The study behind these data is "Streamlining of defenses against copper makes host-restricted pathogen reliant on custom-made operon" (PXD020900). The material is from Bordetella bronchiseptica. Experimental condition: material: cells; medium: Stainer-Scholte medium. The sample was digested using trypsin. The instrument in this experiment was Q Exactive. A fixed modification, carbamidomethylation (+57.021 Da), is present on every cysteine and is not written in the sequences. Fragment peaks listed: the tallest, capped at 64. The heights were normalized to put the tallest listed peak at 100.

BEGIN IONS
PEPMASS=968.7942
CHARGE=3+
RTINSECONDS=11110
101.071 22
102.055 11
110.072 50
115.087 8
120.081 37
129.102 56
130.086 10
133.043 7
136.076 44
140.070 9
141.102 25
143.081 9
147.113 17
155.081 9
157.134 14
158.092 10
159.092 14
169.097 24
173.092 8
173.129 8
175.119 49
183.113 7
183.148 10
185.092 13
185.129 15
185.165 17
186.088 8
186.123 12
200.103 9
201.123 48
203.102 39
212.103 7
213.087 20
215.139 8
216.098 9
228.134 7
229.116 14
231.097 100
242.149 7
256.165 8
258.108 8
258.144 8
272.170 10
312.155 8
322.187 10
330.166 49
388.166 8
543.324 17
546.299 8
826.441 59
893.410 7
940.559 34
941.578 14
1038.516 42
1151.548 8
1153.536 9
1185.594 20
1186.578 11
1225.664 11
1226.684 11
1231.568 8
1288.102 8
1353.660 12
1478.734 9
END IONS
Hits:
* TEVLCNICDAHLGHVFPDGPEPTGLR (0.90)
PTMs: only the fixed ones
Chemical formula: C125H194N36O40S2
Calculated mass: 2903.3694 Da
Mass error: -3.0 ppm
Intensity explained: 55%
Bonds covered: 10 of 25
Protein's organism: Bordetella bronchiseptica
Observed mass: 2903.361 Da
Explained peaks: Imm-E at 102.06, Imm-H at 110.07, Imm-F at 120.08, Imm-C(cam) at 133.04, int(GP) at 155.08, y1-17 at 158.09, y1 at 175.12, int(EV-28) at 201.12, a2 at 203.10, b2-18 at 213.09, int(NI) at 228.13, int(EV) at 229.12, b2 at 231.10, y5^2 at 272.17, b3-18 at 312.16, int(AHL) at 322.19, b3 at 330.17, int(LCN) at 388.17, y5 at 543.32, y8 at 826.44, y10 at 1038.52, y21^2 at 1151.55, y11 at 1185.59, y22^2 at 1231.57, y23^2 at 1288.10, y14 at 1478.73